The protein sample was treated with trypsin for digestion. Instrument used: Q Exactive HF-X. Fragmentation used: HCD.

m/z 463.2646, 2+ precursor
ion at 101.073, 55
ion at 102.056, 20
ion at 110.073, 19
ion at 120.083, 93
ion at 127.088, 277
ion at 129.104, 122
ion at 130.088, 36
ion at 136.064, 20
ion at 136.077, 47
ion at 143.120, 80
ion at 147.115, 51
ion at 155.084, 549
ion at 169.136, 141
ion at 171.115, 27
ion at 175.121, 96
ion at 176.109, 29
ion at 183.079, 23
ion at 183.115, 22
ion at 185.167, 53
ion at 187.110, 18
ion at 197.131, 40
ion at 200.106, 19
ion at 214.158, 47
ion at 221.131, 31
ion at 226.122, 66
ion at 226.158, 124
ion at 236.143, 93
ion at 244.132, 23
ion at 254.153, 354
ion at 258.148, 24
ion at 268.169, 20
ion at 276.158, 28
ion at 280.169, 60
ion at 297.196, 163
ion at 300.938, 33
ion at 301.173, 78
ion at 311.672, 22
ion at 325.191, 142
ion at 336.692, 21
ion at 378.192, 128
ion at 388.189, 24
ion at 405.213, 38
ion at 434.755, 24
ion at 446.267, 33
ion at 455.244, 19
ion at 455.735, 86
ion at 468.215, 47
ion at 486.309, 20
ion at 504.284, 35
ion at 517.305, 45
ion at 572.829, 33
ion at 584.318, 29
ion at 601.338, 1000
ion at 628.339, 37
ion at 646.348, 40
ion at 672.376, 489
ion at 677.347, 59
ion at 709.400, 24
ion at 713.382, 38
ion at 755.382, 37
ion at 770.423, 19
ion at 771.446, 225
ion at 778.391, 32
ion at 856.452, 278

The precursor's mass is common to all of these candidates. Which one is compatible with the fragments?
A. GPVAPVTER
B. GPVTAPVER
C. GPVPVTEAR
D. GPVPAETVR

A
Matched b and y ions per candidate: 12 for A, 7 for B, 7 for C and 8 for D.

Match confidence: very strong, 99%
Peak identities:
E immonium: 102.056
a2: 127.088
internal VA-CO: 143.120
b2: 155.084
internal PV-CO: 169.136
internal VA: 171.115
y1: 175.121
internal PV: 197.131
a3: 226.158
b3-H2O: 236.143
y4-NH3²⁺: 244.132
b3: 254.153
internal PVA: 268.169
a4: 297.196
y5²⁺: 301.173
b4: 325.191
y6²⁺: 336.692
y3-NH3: 388.189
y3: 405.213
y8²⁺: 434.755
y4: 504.284
y5-NH3: 584.318
y5: 601.338
y6: 672.376
y7: 771.446